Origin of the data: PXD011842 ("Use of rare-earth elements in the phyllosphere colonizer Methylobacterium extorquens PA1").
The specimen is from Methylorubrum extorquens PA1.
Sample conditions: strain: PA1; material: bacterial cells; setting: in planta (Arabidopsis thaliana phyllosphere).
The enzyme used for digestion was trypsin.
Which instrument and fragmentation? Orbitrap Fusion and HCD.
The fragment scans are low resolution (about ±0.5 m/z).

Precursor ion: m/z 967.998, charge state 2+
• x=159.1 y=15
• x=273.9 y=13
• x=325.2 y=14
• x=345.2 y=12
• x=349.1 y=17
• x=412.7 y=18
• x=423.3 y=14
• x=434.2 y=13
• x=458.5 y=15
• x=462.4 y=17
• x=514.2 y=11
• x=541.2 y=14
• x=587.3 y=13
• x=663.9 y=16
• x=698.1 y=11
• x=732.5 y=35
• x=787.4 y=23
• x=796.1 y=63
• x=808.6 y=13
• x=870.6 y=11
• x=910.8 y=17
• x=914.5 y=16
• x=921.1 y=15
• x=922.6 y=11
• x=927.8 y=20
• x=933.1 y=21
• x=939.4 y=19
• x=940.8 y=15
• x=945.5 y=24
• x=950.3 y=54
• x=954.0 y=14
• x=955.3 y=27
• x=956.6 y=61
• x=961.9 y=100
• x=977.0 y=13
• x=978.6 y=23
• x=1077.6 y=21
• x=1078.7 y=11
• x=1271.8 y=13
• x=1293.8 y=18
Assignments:
m/z 345.2: b4
m/z 423.3: y3
m/z 541.2: b6
m/z 698.1: y12²⁺
m/z 732.5: y6
m/z 796.1: y14²⁺
m/z 910.8: y17²⁺
m/z 939.4: b10-H2O
m/z 978.6: y8
m/z 1077.6: y9
m/z 1078.7: y9 iso1
m/z 1293.8: y11
Call: DTGAPVTSEVM(ox)VPLVFTR
Confidence in the match: 99%
Molecular formula: C85H139N21O28S
Calculated monoisotopic mass: 1933.9819 Da
Backbone bonds with an ion: 8 of 17
Stretches of unproven order: T2-A4, P5-V6, S8-E9, M11-V12, P13-V15, F16-R18